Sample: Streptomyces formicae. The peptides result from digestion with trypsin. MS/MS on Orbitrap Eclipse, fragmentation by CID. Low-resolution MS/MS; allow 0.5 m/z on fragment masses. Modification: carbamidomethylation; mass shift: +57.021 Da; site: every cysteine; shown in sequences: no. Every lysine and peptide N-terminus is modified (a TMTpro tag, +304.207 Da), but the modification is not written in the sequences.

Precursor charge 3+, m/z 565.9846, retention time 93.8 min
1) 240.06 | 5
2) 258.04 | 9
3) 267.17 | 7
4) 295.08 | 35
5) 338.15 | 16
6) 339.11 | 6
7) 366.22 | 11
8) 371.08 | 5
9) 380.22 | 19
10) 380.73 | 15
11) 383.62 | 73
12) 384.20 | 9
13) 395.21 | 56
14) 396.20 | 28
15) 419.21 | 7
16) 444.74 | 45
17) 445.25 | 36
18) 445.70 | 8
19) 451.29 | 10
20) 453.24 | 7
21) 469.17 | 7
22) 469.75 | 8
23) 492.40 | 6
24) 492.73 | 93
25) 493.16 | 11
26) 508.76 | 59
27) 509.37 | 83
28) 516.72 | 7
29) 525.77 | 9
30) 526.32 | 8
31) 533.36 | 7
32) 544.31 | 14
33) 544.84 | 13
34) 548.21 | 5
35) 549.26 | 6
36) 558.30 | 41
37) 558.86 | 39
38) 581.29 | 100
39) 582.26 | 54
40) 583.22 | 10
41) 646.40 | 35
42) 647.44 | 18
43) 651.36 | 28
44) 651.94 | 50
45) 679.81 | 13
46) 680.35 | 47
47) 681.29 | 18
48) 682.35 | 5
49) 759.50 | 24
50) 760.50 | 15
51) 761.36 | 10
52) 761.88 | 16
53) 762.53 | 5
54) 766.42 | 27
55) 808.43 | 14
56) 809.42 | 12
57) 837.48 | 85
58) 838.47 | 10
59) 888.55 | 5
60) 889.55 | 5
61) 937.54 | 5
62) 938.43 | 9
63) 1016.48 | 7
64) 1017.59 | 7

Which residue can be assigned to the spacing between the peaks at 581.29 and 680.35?
Subtraction gives 99.06, which matches the residue mass of valine (V) (99.07).

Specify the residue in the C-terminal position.
R, arginine.

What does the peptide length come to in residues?
11 residues long.

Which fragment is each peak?
581.29: y4
508.76: b6^2
395.21: y3
680.35: y5
444.74: b5^2
558.30: b7^2
646.40: b3
651.36: b8^2
759.50: b4
380.22: b4^2
647.44: b3 iso1
681.29: y5 iso1
338.15: y2
761.88: b10^2
760.50: b4 iso1
808.43: y6
679.81: b9^2
525.77: y8^2
469.17: y7^2
533.36: b2
1016.48: b6
888.55: b5
937.54: y7

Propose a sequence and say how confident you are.
EVLLEQVWGYR - confident

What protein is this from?
DNA-binding response regulator MtrA (mtrA, A0ABY3WS46), residues 177 to 187; number of other genes with the same peptide: 1.

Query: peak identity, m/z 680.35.
The ion observed at m/z 680.35 is y5. It represents the last 5 residues (VWGYR), charge 1+.